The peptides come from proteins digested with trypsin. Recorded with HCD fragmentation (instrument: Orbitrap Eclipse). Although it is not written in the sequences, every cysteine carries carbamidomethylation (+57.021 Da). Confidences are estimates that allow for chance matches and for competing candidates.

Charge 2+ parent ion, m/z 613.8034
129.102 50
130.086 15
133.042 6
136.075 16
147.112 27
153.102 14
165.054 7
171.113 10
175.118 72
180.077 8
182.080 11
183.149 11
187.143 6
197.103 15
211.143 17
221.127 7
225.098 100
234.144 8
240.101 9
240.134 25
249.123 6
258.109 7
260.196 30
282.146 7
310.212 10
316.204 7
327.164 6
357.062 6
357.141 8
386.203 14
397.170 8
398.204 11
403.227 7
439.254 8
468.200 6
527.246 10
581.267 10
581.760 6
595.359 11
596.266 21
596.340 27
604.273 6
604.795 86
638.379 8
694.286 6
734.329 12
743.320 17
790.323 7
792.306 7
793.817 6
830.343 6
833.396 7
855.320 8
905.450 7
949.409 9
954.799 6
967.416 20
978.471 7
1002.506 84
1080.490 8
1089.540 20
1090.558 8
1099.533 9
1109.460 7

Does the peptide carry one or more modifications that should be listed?
No, nothing to report.

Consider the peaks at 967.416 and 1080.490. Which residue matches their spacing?
The spacing comes out at 113.074. That corresponds to leucine or isoleucine (L/I), residue mass 113.084.

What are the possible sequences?
HSPSENSLDLK (almost certain, 98%)

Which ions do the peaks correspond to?
| m/z | ion |
|---|---|
| 129.102 | y1-H2O |
| 130.086 | y1-NH3 |
| 147.112 | y1 |
| 197.103 | a2 |
| 225.098 | b2 |
| 260.196 | y2 |
| 604.795 | prec-H2O^2+ |
| 905.450 | y8 |
| 949.409 | b9-H2O |
| 967.416 | b9 |
| 1002.506 | y9 |
| 1080.490 | b10 |
| 1089.540 | y10 |